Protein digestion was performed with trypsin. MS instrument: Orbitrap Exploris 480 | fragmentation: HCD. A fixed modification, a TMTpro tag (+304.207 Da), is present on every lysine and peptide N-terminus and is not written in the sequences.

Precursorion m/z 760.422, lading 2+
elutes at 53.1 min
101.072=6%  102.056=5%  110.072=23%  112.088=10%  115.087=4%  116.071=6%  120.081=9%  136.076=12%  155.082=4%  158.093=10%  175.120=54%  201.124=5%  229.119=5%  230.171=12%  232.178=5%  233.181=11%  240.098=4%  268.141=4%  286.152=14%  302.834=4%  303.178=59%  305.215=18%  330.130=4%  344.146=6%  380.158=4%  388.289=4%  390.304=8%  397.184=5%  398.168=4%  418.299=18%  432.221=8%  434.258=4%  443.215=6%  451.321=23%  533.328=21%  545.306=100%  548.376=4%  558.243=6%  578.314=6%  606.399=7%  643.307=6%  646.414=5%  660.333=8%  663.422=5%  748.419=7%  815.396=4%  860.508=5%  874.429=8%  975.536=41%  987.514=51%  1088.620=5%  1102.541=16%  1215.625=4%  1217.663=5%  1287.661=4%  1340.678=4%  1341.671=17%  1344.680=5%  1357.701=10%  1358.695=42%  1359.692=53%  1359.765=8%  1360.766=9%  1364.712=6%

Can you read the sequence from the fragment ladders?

Precursor (2+) at m/z 760.422: neutral mass 1518.829 Da.

Starting from water plus a proton (19.018), the y series reads from the C-terminus:
y1 175.120: +156.102 = R
y2 303.178: +128.058 = Q
y3 432.221: +129.043 = E
y4 545.306: +113.085 = L/I
y5 660.333: +115.027 = D
y7 874.429: +214.096 = possibly D + V
y8 987.514: +113.085 = L/I
y9 1102.541: +115.027 = D
Last y ion to MH+: 417.30 = L/I with the terminal +304.21

b ladder as read from the N-terminus, with a proton (1.007) as the base:
b1 418.299: +417.292 = L/I with the terminal +304.21
b2 533.328: +115.029 = D
b3 646.414: +113.086 = L/I
b5 860.508: +214.094 = possibly D + V
b6 975.536: +115.028 = D
b7 1088.620: +113.084 = L/I
b8 1217.663: +129.043 = E
End of the b ladder to MH+ - H2O: 284.16 = possibly Q + R

Putting the steps together: LDL[214.094 Da]DLEQR. This is not a full sequence. Each L may be isoleucine.

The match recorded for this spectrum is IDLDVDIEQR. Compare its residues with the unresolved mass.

DV weighs 214.095, for the gap of 214.094.
The peptide's calculated mass is 1518.821 Da.

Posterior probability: 99%
Ion assignments: 175.120 [y1 +R] | 303.178 [y2 +Q] | 432.221 [y3 +E] | 545.306 [y4 +I] | 660.333 [y5 +D] | 874.429 [y7 +DV] | 987.514 [y8 +L] | 1102.541 [y9 +D] | 418.299 [b1 +I] | 533.328 [b2 +D] | 646.414 [b3 +L] | 860.508 [b5 +DV] | 975.536 [b6 +D] | 1088.620 [b7 +I] | 1217.663 [b8 +E] | 158.093 [y1-NH3] | 286.152 [y2-NH3] | 643.307 [y5-NH3] | 390.304 [a1] | 201.124 [internal DL-CO] | 229.119 [internal DL] | 330.130 [internal DVD] | 344.146 [internal DLD] | 443.215 [internal DLDV] | 101.072 [immonium Q] | 102.056 [immonium E] | 112.088 [immonium R-NH3] | 305.215 [cleaved tag]